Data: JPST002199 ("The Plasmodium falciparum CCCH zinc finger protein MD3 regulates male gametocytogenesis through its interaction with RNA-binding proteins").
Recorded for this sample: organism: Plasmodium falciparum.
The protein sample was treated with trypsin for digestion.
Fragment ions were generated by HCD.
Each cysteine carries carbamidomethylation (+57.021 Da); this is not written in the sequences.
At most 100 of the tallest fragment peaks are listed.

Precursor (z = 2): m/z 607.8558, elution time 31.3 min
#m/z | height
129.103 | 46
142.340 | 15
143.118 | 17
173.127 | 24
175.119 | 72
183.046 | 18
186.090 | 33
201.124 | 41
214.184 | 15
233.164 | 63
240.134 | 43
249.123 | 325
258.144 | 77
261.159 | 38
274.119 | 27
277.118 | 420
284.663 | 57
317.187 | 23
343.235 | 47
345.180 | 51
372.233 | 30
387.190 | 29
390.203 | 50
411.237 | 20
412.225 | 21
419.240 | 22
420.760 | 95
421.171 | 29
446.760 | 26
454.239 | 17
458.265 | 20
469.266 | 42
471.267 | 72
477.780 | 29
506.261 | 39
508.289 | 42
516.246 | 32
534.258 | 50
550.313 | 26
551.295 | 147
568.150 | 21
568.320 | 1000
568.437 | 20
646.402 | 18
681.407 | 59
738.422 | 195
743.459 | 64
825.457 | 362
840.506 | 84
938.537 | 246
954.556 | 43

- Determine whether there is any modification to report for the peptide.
  No reportable modification.

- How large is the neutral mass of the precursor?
  1213.697 Da, calculated as (m/z − 1.00728) × 2.

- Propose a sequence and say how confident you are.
  IFNPPKVPFR
Certainty: 99%
Other candidates: none close

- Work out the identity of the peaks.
  175.119 (y1); 233.164 (a2); 261.159 (b2); 372.233 (y6++); 419.240 (y3); 420.760 (y7++); 454.239 (b4-H2O); 469.266 (y8-NH3++); 477.780 (y8++); 551.295 (b5-H2O); 646.402 (y5); 743.459 (y6); 840.506 (y7); 954.556 (y8)
Further peaks fit a co-eluting peptide: FELSGIPPAQR, charge 2, m/z 607.83; its peaks: 277.118 (b2); 390.203 (b3); 471.267 (y4); 534.258 (b5); 568.320 (y5); 681.407 (y6); 738.422 (y7); 825.457 (y8); 938.537 (y9)